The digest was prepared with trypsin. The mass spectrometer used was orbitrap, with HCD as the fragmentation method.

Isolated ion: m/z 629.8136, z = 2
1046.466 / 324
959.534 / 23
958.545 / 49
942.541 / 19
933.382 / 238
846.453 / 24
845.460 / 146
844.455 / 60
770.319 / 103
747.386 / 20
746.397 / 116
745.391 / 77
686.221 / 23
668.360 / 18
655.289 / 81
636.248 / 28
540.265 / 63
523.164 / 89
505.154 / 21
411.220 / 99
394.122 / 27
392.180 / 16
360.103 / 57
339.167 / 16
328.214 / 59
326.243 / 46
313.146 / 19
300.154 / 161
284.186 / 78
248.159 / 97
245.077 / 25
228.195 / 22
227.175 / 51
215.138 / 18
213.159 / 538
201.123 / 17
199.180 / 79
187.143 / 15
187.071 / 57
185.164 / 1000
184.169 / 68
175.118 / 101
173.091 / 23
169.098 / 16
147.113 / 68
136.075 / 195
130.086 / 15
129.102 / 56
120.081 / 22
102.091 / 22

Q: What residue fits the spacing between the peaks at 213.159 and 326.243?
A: The spacing of 113.084 matches leucine or isoleucine (L/I), whose residue mass is 113.084.

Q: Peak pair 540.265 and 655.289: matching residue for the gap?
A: That is a gap of 115.024, so it matches aspartate (D) (residue mass 115.027).

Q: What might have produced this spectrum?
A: VIIYDDEYTK
Confidence in the match: 99%
Other possibilities: none in contention

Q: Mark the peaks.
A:
147.113,y1
248.159,y2
411.220,y3
540.265,y4
655.289,y5
770.319,y6
933.382,y7
1046.466,y8
213.159,b2
326.243,b3
129.102,y1-H2O
130.086,y1-NH3
185.164,a2
199.180,int. II-CO
227.175,int. II
245.077,int. DE
360.103,int. DDE
392.180,int. IYD
394.122,int. YDD
523.164,int. YDDE
136.075,Y immonium

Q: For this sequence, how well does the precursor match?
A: m/z (calc) = 629.8137; error = -0.2 ppm.

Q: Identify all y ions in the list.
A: y1, y2, y3, y4, y5, y6, y7 and y8.

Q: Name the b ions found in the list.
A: b2 and b3.